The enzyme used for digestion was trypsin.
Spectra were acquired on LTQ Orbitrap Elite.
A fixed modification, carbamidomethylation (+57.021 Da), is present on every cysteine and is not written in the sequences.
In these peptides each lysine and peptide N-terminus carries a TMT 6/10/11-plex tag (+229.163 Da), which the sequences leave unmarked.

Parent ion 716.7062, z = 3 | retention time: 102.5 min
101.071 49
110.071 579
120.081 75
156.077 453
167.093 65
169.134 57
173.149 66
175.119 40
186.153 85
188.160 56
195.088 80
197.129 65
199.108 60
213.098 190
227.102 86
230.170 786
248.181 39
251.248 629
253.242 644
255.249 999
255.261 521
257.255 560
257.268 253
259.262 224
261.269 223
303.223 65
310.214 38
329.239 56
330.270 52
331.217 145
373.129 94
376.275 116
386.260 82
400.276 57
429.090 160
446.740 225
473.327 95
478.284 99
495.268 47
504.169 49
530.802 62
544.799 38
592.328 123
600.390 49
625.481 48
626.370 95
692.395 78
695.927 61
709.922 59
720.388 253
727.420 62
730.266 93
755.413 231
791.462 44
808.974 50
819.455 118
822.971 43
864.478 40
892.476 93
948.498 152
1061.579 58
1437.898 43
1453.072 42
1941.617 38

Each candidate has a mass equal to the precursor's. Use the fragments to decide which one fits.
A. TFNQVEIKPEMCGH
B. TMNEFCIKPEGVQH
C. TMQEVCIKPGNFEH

(A)
b and y ion matches: 14 for A, 2 for B and 2 for C.

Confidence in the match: near certain, 99%
Fragment assignments:
* 101.071 = imm(Q)
* 110.071 = imm(H)
* 120.081 = imm(F)
* 156.077 = y1
* 195.088 = y2-H2O
* 213.098 = y2
* 230.170 = tag ion
* 303.223 = a1
* 331.217 = b1
* 373.129 = y3
* 478.284 = b2
* 504.169 = y4
* 592.328 = b3
* 600.390 = internal EIK
* 692.395 = a4
* 709.922 = b8++
* 720.388 = b4
* 730.266 = y6
* 791.462 = a5
* 819.455 = b5
* 822.971 = b10++
* 948.498 = b6
* 1061.579 = b7